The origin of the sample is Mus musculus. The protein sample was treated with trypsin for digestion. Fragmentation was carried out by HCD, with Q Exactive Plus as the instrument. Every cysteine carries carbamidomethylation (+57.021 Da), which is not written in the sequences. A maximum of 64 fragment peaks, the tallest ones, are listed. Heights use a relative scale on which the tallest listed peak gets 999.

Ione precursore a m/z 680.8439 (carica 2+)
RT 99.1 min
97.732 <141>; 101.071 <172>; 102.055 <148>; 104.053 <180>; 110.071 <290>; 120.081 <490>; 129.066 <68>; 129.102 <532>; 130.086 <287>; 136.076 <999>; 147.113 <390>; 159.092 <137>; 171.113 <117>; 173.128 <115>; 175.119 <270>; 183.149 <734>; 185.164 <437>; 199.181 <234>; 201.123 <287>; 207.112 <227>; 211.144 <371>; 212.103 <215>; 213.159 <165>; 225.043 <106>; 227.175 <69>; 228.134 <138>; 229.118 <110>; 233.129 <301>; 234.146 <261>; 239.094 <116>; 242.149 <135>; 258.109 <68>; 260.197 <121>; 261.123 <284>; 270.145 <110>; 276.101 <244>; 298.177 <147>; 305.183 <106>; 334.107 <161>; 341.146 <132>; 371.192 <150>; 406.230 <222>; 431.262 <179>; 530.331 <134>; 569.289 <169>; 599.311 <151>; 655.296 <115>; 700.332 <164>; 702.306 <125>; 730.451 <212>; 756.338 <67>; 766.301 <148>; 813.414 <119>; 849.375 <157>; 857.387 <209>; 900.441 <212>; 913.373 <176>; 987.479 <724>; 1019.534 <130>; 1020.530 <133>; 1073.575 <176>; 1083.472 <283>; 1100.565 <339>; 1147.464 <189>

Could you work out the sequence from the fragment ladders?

The neutral mass is 1359.673 Da for the 2+ precursor at m/z 680.8439.

With water plus a proton (19.018) as the starting point, the y ladder from the C-terminus reads:
y1 147.113: +128.095 = K
y2 234.146: +87.033 = S
y3 305.183: +71.037 = A
y4 406.230: +101.047 = T
y5 569.289: +163.059 = Y
y6 700.332: +131.043 = M
y7 813.414: +113.082 = L/I
y8 900.441: +87.027 = S
y9 987.479: +87.038 = S
y10 1100.565: +113.086 = L/I
The last y ion falls 260.12 short of MH+, which corresponds to possibly L/I + M(+15.99), or P + Y (order not shown)

These steps get as far as [gap 260.12]LSSLMYTASK, leaving the gaps open. Mass does not tell L from I, so L stands for either.

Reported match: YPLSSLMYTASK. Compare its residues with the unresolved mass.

YP weighs 260.116, for the gap of 260.12.
Peptide mass: 1359.674 Da (calculated).

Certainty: 0.99
Peak labels: 136.076 immonium Y; 987.479 y9; 129.102 y1-H2O; 147.113 y1; 1100.565 y10; 233.129 a2; 130.086 y1-NH3; 261.123 b2; 234.146 y2; 406.230 y4; 900.441 y8; 104.053 immonium M; 569.289 y5; 700.332 y6; 599.311 y11++; 298.177 int(PLS); 813.414 y7; 305.183 y3